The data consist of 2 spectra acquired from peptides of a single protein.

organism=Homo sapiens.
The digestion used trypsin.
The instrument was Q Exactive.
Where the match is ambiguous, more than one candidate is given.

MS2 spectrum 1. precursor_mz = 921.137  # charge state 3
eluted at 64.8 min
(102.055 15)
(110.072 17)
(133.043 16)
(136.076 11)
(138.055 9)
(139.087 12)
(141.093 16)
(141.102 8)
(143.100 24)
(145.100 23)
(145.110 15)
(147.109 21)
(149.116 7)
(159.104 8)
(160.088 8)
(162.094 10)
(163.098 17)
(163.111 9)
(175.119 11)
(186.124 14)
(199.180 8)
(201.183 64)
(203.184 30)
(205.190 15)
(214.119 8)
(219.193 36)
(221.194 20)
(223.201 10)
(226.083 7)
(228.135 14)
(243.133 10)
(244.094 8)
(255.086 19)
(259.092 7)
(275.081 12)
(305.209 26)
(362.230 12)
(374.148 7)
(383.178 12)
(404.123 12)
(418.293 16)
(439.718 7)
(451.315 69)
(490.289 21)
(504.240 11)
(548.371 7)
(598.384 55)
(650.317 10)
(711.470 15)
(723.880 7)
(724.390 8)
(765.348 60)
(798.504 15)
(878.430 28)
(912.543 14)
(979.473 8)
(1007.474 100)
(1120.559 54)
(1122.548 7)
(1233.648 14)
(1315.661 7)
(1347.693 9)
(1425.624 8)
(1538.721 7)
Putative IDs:
1. [iTRAQ8plex]-GQC[Carbamidomethyl]DLELINVC[Carbamidomethyl]NENSLFK[iTRAQ8plex]: 0.99
Explained peaks:
(102.055 15) = imm(E)
(110.072 17) = ?
(133.043 16) = imm(C(cam))
(136.076 11) = ?
(138.055 9) = ?
(139.087 12) = ?
(141.093 16) = ?
(141.102 8) = ?
(143.100 24) = ?
(145.100 23) = ?
(145.110 15) = ?
(147.109 21) = ?
(149.116 7) = ?
(159.104 8) = ?
(160.088 8) = ?
(162.094 10) = ?
(163.098 17) = ?
(163.111 9) = ?
(175.119 11) = ?
(186.124 14) = NV-CO internal
(199.180 8) = ?
(201.183 64) = ?
(203.184 30) = ?
(205.190 15) = ?
(214.119 8) = NV internal
(219.193 36) = ?
(221.194 20) = ?
(223.201 10) = ?
(226.083 7) = NE-H2O internal
(228.135 14) = IN internal
(243.133 10) = LE internal
(244.094 8) = NE internal
(255.086 19) = ?
(259.092 7) = ?
(275.081 12) = C[Carbamidomethyl]N internal
(305.209 26) = cleaved tag
(362.230 12) = b1
(374.148 7) = NVC[Carbamidomethyl] internal
(383.178 12) = ?
(404.123 12) = QC[Carbamidomethyl]D internal
(418.293 16) = ?
(439.718 7) = ?
(451.315 69) = y1
(490.289 21) = b2
(504.240 11) = ?
(548.371 7) = ?
(598.384 55) = y2
(650.317 10) = b3
(711.470 15) = y3
(723.880 7) = ?
(724.390 8) = ?
(765.348 60) = b4
(798.504 15) = y4
(878.430 28) = b5
(912.543 14) = y5
(979.473 8) = a6
(1007.474 100) = b6
(1120.559 54) = b7
(1122.548 7) = ?
(1233.648 14) = b8
(1315.661 7) = y8
(1347.693 9) = b9
(1425.624 8) = ?
(1538.721 7) = ?

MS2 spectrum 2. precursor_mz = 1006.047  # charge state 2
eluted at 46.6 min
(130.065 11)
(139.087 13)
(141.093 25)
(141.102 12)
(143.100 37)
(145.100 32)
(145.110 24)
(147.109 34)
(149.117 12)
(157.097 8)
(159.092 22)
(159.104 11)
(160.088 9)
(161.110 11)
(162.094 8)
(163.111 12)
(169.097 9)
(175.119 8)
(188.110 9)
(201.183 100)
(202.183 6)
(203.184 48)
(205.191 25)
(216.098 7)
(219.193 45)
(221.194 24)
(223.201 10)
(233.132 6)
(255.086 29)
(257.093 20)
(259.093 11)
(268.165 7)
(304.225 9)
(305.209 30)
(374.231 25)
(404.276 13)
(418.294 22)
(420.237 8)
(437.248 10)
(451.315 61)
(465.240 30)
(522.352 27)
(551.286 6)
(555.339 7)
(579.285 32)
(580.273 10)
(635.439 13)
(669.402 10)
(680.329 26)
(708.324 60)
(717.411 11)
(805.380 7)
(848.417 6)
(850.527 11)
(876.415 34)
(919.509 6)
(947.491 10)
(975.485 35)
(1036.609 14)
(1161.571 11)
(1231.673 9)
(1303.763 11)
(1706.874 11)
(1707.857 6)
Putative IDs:
1. [iTRAQ8plex]-C[Carbamidomethyl]NEPAVWSQLAK[iTRAQ8plex]: 0.99
Explained peaks:
(130.065 11) = ?
(139.087 13) = ?
(141.093 25) = ?
(141.102 12) = ?
(143.100 37) = ?
(145.100 32) = ?
(145.110 24) = ?
(147.109 34) = ?
(149.117 12) = ?
(157.097 8) = ?
(159.092 22) = imm(W)
(159.104 11) = ?
(160.088 9) = ?
(161.110 11) = ?
(162.094 8) = ?
(163.111 12) = ?
(169.097 9) = ?
(175.119 8) = ?
(188.110 9) = ?
(201.183 100) = ?
(202.183 6) = ?
(203.184 48) = ?
(205.191 25) = ?
(216.098 7) = ?
(219.193 45) = ?
(221.194 24) = ?
(223.201 10) = ?
(233.132 6) = ?
(255.086 29) = ?
(257.093 20) = ?
(259.093 11) = ?
(268.165 7) = PAV internal
(304.225 9) = ?
(305.209 30) = ?
(374.231 25) = ?
(404.276 13) = ?
(418.294 22) = ?
(420.237 8) = ?
(437.248 10) = a1
(451.315 61) = y1
(465.240 30) = b1
(522.352 27) = y2
(551.286 6) = a2
(555.339 7) = ?
(579.285 32) = b2
(580.273 10) = ?
(635.439 13) = y3
(669.402 10) = ?
(680.329 26) = a3
(708.324 60) = b3
(717.411 11) = ?
(805.380 7) = b4
(848.417 6) = a5
(850.527 11) = y5
(876.415 34) = b5
(919.509 6) = ?
(947.491 10) = a6
(975.485 35) = b6
(1036.609 14) = y6
(1161.571 11) = b7
(1231.673 9) = ?
(1303.763 11) = y9
(1706.874 11) = ?
(1707.857 6) = ?

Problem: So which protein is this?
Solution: Clathrin heavy chain 1 (CLTC, Q00610).